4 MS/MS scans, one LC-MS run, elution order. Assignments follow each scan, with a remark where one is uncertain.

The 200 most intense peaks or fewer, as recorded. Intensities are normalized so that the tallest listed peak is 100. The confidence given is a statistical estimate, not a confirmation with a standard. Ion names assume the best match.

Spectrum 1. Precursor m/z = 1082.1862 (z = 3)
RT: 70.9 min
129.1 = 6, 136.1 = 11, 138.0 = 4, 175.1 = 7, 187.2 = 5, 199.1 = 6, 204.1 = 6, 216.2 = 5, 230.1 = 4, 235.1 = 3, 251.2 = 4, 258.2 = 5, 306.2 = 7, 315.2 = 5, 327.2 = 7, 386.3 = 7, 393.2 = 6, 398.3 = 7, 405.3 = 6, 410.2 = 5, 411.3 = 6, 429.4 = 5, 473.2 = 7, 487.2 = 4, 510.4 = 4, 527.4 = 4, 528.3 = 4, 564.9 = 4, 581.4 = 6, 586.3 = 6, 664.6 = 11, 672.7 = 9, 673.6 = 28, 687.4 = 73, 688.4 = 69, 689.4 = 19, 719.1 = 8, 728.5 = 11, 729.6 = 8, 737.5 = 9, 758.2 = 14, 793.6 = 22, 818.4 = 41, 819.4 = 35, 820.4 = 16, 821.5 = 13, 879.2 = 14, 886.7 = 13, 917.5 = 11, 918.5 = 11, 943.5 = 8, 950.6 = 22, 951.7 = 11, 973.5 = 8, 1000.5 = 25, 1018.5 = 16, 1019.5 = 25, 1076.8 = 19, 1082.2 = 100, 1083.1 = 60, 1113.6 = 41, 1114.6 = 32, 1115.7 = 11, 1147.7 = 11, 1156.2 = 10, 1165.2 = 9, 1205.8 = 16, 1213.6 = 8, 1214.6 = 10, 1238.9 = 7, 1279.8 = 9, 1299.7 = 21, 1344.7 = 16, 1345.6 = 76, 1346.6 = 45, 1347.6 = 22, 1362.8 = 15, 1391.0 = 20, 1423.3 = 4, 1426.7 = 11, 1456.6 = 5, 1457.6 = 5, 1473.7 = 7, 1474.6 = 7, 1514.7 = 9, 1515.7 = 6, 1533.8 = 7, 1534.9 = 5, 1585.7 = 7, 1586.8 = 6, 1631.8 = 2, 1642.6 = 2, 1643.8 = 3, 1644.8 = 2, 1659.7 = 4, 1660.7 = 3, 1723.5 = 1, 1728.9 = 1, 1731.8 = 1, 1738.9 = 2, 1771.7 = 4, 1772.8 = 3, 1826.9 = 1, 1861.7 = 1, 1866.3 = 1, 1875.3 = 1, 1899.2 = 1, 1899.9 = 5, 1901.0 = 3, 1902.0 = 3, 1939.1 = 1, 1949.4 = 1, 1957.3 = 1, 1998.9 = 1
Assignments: 175.1 y1 | 306.2 y2 | 405.3 y3 | 688.4 y6 | 819.4 y7 | 410.2 y7++ | 918.5 y8 | 1019.5 y9 | 510.4 y9++ | 1147.7 y10 | 1345.6 y12 | 673.6 y12++ | 1473.7 y13 | 737.5 y13++ | 1659.7 y15 | 973.5 y18++ | 258.2 b3 | 315.2 b4 | 235.1 b6++ | 1000.5 b10 | 1299.7 b13 | 1514.7 b15 | 758.2 b15++ | 793.6 b16++ | 1771.7 b18 | 886.7 b18++ | 1899.9 b19 | 950.6 b19++ | 1213.6 b24++ | 230.1 a3 | 1113.6 b11 or b22++ | 689.4 y6 M+1 | 820.4 y7 M+1 | 1346.6 y12 M+1 | 1474.6 y13 M+1 | 1515.7 b15 M+1 | 1660.7 y15 M+1 | 1772.8 b18 M+1 | 1901.0 b19 M+1
Proposed peptides:
* AADGPGDRFIIGESQAGEQPTQTVMPGQ(deam)VMR (prob. 80%)
* AADGPGDRFIIGESQAGEQPTQ(deam)TVMPGQVMR (prob. 10%)
Protein: Gephyrin (Gphn, Q8BUV3); Residues: 413-443; Organism: Mus musculus

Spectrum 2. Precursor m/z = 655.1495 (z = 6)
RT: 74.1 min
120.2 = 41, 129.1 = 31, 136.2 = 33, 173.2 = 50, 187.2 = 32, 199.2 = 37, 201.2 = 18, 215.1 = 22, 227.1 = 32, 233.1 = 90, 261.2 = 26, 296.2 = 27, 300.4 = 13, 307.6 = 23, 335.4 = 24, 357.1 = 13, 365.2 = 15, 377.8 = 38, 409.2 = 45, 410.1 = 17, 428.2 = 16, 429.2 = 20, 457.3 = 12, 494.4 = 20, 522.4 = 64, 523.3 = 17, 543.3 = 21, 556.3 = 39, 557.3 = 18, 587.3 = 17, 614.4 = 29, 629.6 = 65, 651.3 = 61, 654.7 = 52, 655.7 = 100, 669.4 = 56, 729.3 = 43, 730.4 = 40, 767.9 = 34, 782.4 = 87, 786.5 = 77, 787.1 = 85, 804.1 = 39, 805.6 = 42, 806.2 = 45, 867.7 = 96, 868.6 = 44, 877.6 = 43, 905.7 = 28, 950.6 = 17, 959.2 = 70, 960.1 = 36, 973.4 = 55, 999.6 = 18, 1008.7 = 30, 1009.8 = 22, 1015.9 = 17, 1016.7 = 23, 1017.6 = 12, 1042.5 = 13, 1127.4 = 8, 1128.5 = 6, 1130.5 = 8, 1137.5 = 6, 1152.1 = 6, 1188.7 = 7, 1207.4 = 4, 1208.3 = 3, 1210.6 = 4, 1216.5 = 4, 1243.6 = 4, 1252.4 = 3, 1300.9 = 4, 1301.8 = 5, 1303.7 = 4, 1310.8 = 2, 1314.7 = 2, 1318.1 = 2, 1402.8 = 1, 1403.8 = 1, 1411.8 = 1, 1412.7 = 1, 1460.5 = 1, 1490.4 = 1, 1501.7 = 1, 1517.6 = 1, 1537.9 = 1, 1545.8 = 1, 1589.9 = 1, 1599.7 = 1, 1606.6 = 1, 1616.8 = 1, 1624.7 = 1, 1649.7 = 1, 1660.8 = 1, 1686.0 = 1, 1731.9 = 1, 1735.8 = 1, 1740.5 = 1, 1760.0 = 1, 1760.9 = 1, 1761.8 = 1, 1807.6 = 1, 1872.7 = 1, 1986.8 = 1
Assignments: 428.2 y4 | 215.1 y4++ | 614.4 y6 | 307.6 y6++ | 729.3 y7 | 365.2 y7++ | 457.3 y9++ | 804.1 y14++ | 877.6 y15++ | 959.2 y16++ | 1130.5 y19++ | 1252.4 y21++ | 1300.9 y22++ | 867.7 y22+++ | 905.7 y23+++ | 1015.9 y26+++ | 261.2 b2 | 556.3 b5 | 669.4 b6 | 335.4 b6++ | 782.4 b7 | 1210.6 b11 | 129.1 y1-H2O | 999.6 y17-H2O++ | 233.1 a2 | 1008.7 y17++ or b9 | 1042.5 y27-H2O+++ or y27-NH3+++ | 120.2 imm F | 136.2 imm Y
Proposed peptides:
* FISAHLIPESDNPEDDKVYFFFRENAIDGEHSGK isolated at M+2 (prob. 95%)
Chemical formula: C177H255N45O57; Theoretical neutral mass: 3922.8438 Da; Bond coverage: 16 of 33; Protein: Semaphorin-3A (Sema3a, O08665); Residues: 226-259; Organism: Mus musculus

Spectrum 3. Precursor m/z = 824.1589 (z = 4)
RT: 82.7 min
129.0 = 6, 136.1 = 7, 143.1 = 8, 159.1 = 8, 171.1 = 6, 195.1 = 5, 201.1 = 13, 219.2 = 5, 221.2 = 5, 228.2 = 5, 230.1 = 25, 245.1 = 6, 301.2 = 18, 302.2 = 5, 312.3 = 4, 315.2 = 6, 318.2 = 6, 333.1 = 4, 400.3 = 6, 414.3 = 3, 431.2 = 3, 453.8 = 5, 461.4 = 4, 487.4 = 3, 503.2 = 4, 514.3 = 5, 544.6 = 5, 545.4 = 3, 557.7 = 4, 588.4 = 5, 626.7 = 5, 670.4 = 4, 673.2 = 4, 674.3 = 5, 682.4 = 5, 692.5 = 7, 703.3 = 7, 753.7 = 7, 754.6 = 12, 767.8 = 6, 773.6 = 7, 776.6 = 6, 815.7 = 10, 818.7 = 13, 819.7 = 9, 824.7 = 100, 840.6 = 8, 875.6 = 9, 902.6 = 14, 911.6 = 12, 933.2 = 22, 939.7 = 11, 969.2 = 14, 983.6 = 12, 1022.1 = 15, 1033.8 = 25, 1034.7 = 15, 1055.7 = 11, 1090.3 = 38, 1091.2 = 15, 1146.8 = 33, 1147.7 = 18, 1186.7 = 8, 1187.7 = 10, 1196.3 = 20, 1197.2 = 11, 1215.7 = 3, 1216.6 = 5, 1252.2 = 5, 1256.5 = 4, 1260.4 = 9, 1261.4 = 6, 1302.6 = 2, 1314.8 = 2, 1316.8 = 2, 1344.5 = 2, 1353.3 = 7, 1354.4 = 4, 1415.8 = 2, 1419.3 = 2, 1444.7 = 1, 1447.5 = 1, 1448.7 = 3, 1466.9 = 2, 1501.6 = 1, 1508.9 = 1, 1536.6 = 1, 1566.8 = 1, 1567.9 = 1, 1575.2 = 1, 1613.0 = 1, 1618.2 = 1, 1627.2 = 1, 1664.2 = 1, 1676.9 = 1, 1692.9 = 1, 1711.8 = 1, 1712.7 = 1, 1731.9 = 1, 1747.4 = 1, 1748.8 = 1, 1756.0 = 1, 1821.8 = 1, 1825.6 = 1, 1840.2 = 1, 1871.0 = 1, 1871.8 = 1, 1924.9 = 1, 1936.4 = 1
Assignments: 674.3 y5 | 544.6 y8++ | 911.6 y15++ | 969.2 y16++ | 1033.8 y17++ | 1090.3 y18++ | 1146.8 y19++ | 1196.3 y20++ | 1260.4 y21++ | 840.6 y21+++ | 1353.3 y22++ | 1447.5 y24++ | 1022.1 y26+++ | 230.1 b2 | 301.2 b3 | 400.3 b4 | 588.4 b6 | 129.0 y1-H2O | 245.1 y2-NH3 | 983.6 b9-H2O | 159.1 imm W
Proposed peptides:
* TQAVGMWQVLLEDGVLNHVDQERHFQDK isolated at M+1 (prob. 90%)
Chemical formula: C144H222N42O45S; Theoretical neutral mass: 3291.6095 Da; Bond coverage: 13 of 27; Protein: Rap guanine nucleotide exchange factor 4 (Rapgef4, Q9EQZ6); Residues: 256-283; Organism: Mus musculus

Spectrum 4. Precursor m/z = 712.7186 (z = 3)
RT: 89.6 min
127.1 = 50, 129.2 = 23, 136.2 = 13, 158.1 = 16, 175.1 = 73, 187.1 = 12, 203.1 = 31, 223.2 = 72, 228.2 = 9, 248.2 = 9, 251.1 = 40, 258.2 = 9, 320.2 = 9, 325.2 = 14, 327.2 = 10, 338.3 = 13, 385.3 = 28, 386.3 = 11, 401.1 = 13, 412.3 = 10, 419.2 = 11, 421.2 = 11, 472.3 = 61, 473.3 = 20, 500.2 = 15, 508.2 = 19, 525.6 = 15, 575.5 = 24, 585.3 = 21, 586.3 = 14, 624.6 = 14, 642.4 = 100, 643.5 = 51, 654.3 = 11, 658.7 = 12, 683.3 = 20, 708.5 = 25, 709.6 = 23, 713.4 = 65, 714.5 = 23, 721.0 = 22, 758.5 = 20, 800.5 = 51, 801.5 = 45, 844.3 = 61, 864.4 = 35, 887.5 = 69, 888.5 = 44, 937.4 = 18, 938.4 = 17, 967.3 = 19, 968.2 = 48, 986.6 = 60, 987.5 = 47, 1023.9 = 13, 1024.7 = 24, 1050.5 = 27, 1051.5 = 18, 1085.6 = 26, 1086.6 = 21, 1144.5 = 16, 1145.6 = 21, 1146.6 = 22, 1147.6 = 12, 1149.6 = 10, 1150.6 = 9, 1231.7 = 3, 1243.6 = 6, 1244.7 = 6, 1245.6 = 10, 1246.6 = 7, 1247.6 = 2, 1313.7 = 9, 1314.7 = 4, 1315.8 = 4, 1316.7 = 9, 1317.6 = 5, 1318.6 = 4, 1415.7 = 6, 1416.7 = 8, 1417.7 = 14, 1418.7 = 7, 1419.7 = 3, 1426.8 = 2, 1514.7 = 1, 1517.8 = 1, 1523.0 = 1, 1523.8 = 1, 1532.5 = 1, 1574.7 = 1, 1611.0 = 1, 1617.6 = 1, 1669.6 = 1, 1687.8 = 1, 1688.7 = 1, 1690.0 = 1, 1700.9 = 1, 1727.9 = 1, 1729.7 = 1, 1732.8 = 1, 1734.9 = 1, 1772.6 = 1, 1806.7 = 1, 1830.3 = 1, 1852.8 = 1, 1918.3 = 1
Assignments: 175.1 y1 | 385.3 y3 | 472.3 y4 | 585.3 y5 | 642.4 y6 | 800.5 y8 | 887.5 y9 | 986.6 y10 | 1085.6 y11 | 1523.0 y15 | 1024.7 y20++ | 251.1 b2 | 412.3 b8++ | 937.4 b9 | 1050.5 b10 | 1149.6 b11 | 575.5 b11++ | 158.1 y1-NH3 | 320.2 b3-H2O | 421.2 b4-H2O | 508.2 b5-H2O | 1231.7 b12-NH3 | 223.2 a2 | 136.2 imm Y | 386.3 y3 M+1 | 473.3 y4 M+1 | 643.5 y6 M+1 | 888.5 y9 M+1 | 987.5 y10 M+1 | 1051.5 b10 M+1 | 1086.6 y11 M+1 | 1150.6 b11 M+1
Proposed peptides:
* SYSTSSPINIVVSSAGLSPIR isolated at M+1 (prob. 99%)
Chemical formula: C93H155N25O32; Theoretical neutral mass: 2134.1270 Da; Bond coverage: 14 of 20; Protein: Catenin delta-2 (Ctnnd2, O35927); Residues: 307-327; Organism: Mus musculus

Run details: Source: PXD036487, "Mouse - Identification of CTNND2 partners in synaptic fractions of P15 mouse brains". Sample organism: Mus musculus. Brain subcellular fractionation gave CHAPS-solubilised synaptic membranes; co-IP used anti-CTNND2 or IgG cross-linked to protein G magnetic beads; on-bead trypsin/LysC digestion; C18 StageTip desalting; LC-MS/MS on an Orbitrap Fusion. Recorded for this sample: strain: Swiss; material: brain synaptic membrane fraction; time: postnatal day 15. Digested with trypsin. Spectra were recorded on Orbitrap Fusion using HCD fragmentation. Fragment tolerance: 0.5 m/z.